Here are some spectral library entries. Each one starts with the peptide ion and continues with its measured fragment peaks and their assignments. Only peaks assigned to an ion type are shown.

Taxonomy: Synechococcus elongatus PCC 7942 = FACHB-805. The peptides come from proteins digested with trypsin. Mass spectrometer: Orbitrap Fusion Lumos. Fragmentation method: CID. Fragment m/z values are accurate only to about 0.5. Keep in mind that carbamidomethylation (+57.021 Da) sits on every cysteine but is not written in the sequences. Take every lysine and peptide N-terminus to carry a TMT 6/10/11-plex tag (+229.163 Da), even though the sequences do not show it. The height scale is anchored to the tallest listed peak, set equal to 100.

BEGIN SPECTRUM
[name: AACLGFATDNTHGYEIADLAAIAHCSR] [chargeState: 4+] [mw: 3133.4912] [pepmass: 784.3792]
mass  Abund  assignment
1196.87  28  b21 2+
1161.23  20  b20 2+
1108.32  15  y20 2+
1069.18  100  b18 2+
976.14  33  b16 2+
919.66  64  b15 2+
892.65  23  y16 2+
885.48  24  y8
815.42  20  y7 isotope
814.52  33  y7
773.40  45  b13 2+
744.50  30  y6 isotope
743.36  48  y6
702.45  31  b5
631.29  21  y5 isotope
630.27  80  y5
560.25  17  y4 isotope
559.25  66  y4
END SPECTRUM
Estimated confidence: 0.99